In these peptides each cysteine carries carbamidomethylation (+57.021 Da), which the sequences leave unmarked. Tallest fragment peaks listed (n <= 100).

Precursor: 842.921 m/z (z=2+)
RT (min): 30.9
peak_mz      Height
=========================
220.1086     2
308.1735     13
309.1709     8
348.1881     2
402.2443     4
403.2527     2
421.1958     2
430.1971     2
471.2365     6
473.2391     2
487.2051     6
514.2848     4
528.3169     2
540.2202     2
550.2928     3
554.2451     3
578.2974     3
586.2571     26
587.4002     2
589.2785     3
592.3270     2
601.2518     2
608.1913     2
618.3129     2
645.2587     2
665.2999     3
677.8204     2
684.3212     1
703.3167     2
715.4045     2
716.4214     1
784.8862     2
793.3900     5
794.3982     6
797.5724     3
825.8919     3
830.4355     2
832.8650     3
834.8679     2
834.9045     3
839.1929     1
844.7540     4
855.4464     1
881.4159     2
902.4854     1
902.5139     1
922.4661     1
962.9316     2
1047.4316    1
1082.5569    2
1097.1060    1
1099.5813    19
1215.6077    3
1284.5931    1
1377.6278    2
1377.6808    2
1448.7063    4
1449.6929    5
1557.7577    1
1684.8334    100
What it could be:
1) VHAYDPTADEALLNR (0.99)
Modifications: none | Elemental formula: C73H113N21O25 | Share of listed intensity explained: 64% | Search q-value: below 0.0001 | Protein's organism: Caulobacter vibrioides | Residues whose order the peaks leave open: P6-A8, E10-L12, L13-R15
Fragment assignments: b3 = 308.17, y3 = 402.24, b4 = 471.24, y10^2 = 550.29, b5 = 586.26, b6-H2O = 665.30, y6 = 715.40, y14-NH3^2 = 784.89, y14^2 = 793.39, y7 = 830.44, y10-NH3 = 1082.56, y10 = 1099.58, y12 = 1377.68, y13 = 1448.71, precursor = 1684.83

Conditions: This sample is of Caulobacter vibrioides NA1000 origin. Conditions of this sample: strain: NA1000; material: whole cells. The digest was prepared with trypsin. Source instrument: timsTOF Pro.